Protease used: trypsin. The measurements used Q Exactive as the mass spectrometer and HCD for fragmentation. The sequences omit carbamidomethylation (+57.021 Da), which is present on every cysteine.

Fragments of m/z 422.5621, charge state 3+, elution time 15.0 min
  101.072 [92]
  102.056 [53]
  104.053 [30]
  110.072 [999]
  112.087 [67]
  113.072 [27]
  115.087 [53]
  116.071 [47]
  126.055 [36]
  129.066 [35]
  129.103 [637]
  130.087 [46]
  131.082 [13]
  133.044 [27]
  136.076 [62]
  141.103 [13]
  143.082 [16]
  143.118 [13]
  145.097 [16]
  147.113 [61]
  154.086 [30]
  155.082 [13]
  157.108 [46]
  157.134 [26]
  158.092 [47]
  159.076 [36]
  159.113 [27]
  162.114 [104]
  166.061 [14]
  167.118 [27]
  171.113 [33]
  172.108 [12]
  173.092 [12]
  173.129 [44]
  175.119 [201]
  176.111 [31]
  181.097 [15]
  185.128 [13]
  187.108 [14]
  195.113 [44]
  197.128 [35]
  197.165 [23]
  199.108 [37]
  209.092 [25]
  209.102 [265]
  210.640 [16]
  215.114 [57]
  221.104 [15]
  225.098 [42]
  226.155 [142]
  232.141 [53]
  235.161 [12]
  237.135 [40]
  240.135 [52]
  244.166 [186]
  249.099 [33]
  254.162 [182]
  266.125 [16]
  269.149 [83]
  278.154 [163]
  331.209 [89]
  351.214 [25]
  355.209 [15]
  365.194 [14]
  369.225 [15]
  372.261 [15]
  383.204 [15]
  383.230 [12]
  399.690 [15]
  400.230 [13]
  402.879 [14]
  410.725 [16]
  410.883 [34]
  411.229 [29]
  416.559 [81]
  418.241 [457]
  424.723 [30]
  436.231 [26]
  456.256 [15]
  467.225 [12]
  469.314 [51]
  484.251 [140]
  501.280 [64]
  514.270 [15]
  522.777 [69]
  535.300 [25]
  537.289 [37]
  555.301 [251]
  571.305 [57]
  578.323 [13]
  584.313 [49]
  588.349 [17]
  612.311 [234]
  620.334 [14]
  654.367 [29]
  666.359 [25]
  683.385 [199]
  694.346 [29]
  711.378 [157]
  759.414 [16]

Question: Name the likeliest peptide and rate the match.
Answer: {"RPTEQVHSVGR": 0.99}

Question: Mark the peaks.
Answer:
110.072: imm. H
418.241: y4
555.301: y5
612.311: b5
175.119: y1
683.385: a6
254.162: b2
278.154: y5++
711.378: b6
484.251: b4
101.072: imm. Q
331.209: y3
269.149: y5-H2O++
416.559: parent-H2O+++
112.087: imm. R-NH3
215.114: y2-NH3
232.141: y2
102.056: imm. E
584.313: a5
158.092: y1-NH3
157.108: y1-H2O
225.098: internal HS
237.135: b2-NH3
199.108: internal PT
537.289: y5-H2O
171.113: internal PT-CO
424.723: b7++
654.367: y6
694.346: b6-NH3
159.113: internal SV-CO
456.256: a4
181.097: internal PT-H2O
355.209: b3
383.204: y7-NH3++
365.194: internal QVH
187.108: internal SV
400.230: y4-H2O
467.225: b4-NH3

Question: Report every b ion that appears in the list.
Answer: b2, b3, b4, b5, b6 and b7.

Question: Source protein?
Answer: ER membrane protein complex subunit 1 (BOX15_Mlig023688g1, A0A267F0F0), residues 731 to 741 (shared; other genes: 5).

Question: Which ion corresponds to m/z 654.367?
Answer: The signal at m/z 654.367 is annotated y6: the last 6 residues (VHSVGR), charge 1+.